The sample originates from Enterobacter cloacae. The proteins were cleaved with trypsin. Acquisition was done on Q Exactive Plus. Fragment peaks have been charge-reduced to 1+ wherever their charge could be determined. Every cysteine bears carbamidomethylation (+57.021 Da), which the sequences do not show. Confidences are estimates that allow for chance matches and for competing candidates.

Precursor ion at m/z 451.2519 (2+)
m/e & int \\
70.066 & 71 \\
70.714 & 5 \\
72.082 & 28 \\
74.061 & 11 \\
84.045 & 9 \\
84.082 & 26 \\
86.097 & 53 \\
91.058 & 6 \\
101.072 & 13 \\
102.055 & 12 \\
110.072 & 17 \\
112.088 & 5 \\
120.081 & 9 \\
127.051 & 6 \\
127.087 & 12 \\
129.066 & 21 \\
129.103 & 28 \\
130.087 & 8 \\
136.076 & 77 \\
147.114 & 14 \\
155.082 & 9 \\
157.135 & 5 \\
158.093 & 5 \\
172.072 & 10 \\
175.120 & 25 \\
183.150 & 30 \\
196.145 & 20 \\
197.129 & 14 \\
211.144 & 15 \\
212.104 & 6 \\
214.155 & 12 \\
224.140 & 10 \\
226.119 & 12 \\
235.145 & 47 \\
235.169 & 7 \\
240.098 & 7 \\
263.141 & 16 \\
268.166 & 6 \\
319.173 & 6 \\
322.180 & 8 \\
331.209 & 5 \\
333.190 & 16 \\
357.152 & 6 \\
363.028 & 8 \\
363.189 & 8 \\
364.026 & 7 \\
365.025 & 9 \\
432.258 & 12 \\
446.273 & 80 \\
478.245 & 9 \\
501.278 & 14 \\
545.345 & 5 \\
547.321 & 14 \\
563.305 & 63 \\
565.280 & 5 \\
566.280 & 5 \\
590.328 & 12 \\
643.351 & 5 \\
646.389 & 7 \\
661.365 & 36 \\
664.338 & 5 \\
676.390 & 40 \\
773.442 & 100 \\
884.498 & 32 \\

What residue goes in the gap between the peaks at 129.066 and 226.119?
Observed difference: 97.053. Matching residue: proline (P). Residue mass: 97.053.

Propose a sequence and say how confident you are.
AGPLLSSEK
Reliability: 98%

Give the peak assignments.
- y7, 773.44
- Imm-P, 70.07
- y5, 563.31
- Imm-L/I, 86.10
- y6, 676.39
- y1-H2O, 129.10
- Imm-K-NH3, 84.08
- b2, 129.07
- y1, 147.11
- a2, 101.07
- b3, 226.12
- Imm-E, 102.06
- Imm-E-H2O, 84.05
- y3, 363.19
- y1-NH3, 130.09
- GPL internal, 268.17

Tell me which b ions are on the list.
b2 and b3.

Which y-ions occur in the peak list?
y1, y3, y5, y6 and y7.

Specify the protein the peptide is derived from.
Protein-glutamate methylesterase/protein-glutamine glutaminase (cheB, Q9FAD8), residues 149 to 157 (shared; other genes: 1).